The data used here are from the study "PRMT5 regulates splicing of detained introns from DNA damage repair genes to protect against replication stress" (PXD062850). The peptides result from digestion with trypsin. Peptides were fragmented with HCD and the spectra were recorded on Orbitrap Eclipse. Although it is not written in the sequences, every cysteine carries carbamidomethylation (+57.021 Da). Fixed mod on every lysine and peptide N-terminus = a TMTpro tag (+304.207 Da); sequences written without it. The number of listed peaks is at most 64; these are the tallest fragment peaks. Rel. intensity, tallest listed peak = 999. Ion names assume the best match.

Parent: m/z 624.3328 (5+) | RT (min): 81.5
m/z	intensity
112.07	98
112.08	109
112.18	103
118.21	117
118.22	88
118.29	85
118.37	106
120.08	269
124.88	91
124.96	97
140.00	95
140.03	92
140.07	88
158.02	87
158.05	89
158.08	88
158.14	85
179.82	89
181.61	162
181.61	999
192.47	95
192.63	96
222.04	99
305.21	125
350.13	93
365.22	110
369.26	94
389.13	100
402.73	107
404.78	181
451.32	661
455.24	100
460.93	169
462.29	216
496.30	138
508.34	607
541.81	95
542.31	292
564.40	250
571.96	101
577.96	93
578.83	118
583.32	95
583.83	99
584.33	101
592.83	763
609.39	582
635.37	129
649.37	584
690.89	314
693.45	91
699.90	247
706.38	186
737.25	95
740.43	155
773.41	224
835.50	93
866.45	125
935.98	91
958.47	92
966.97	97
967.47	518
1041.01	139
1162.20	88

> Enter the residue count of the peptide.
It contains 20 residues.

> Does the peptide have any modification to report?
Yes, the peptide has oxidation on M8.

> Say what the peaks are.
120.08: imm F, 305.21: cleaved tag, 350.13: internal SDF, 369.26: b1(2+), 389.13: internal ADSD, 404.78: b2(2+), 451.32: y1, 462.29: b3(2+), 508.34: y2, 542.31: b4(2+), 583.83: b5-18(2+), 584.33: b5-18(2+) isotope, 592.83: b5(2+), 609.39: y3, 649.37: b6(2+), 690.89: b7-18(2+), 699.90: b7(2+), 740.43: y4, 773.41: b8(2+), 835.50: y5-18, 866.45: b10(2+), 958.47: b12-18(2+), 967.47: b12(2+), 1041.01: b13(2+)

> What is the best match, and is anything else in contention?
1) KADCTITM[Oxidation]ADSDFLALMTGK - 0.99

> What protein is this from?
Sterol carrier protein 2 (SCP2, P22307), residues 492 to 511.

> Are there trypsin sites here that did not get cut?
1 missed: after K1.

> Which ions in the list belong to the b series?
b1, b2, b3, b4, b5, b6, b7, b8, b10, b12 and b13.